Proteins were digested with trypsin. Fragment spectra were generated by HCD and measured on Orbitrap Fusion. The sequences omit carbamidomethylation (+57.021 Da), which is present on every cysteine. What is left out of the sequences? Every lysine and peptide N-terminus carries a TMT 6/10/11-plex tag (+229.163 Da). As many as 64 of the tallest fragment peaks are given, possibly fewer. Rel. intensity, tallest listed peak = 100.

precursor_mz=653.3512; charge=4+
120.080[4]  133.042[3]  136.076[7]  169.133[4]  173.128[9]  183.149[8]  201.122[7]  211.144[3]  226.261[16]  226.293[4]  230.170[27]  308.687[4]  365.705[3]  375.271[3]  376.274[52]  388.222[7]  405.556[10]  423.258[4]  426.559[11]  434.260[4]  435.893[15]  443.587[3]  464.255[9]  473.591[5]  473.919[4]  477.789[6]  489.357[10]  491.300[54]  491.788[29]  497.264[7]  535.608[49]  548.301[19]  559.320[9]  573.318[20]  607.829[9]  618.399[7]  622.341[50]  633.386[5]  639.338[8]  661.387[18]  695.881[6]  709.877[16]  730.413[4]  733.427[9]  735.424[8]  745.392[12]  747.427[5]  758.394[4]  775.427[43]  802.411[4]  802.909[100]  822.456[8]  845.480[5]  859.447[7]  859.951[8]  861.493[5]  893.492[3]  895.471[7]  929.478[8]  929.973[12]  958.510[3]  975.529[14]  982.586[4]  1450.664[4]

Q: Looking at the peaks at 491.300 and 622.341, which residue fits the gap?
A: A difference of 131.041 is observed; it matches methionine (M), residue mass 131.040.

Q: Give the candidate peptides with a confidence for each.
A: EKEHYCLADLASLMDK
Confidence: 0.99

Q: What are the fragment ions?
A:
mz,ion
133.042,C(cam) immonium
136.076,Y immonium
173.128,int. SL-CO
201.122,int. SL
230.170,tag ion
376.274,y1
423.258,b3 2+
435.893,b6 3+
473.591,b7 3+
491.300,y2
491.788,b4 2+
497.264,b8 3+
535.608,b9 3+
573.318,b5 2+
622.341,y3
709.877,b7 2+
735.424,y4
745.392,b8 2+
802.909,b9 2+
822.456,y5
859.447,b10 2+
859.951,b10 2+ M+1
893.492,y6
929.478,b12-H2O 2+
929.973,b12-NH3 2+

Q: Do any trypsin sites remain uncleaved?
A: No cut occurred after K2, so the count is 1.